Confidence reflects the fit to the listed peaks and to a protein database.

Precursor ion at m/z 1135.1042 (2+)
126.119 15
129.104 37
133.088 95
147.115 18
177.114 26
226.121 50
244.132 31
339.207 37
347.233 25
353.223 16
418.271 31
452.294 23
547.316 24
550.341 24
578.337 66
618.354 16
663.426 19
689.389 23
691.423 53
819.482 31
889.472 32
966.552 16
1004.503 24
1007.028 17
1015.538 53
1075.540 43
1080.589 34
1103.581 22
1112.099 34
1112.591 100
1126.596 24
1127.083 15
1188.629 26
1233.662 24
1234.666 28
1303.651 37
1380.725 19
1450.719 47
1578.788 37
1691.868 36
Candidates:
  [-17.0265]-QKPQILQFDIADAEAAEASLK - 0.99
Modifications: cyclisation to pyroglutamate on the N-terminus
Elemental formula: C101H161N25O34
Share of listed intensity explained: 67%
From protein: 3-oxoacyl-ACP reductase FabG (fabG, A0AB35FXP8)
Position in protein: 51-71
Organism: Leuconostoc gelidum
Fragment matches: y1-H2O+ = 129.104 | y1+ = 147.115 | internal-PQ = 226.121 | internal-PQI = 339.207 | y3+ = 347.233 | y4+ = 418.271 | internal-PQIL = 452.294 | y5+ = 547.316 | a5+ = 550.341 | b5+ = 578.337 | y6+ = 618.354 | a6+ = 663.426 | y7+ = 689.389 | b6+ = 691.423 | b7+ = 819.482 | y9+ = 889.472 | b8+ = 966.552 | y10+ = 1004.503 | y19-NH3++ = 1007.028 | y19++ = 1015.538 | y11+ = 1075.540 | parent-NH3++ = 1126.596 | y12+ = 1188.629 | y13+ = 1303.651 | b12+ = 1380.725 | y14+ = 1450.719 | y15+ = 1578.788 | y16+ = 1691.868

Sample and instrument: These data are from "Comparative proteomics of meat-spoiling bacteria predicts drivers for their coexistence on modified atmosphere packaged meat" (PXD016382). Sample conditions: material: bacterial cells; medium: meat simulation medium; time: exponential growth phase. Proteolytic enzyme: trypsin. Spectra from Q Exactive HF-X, fragmentation method HCD.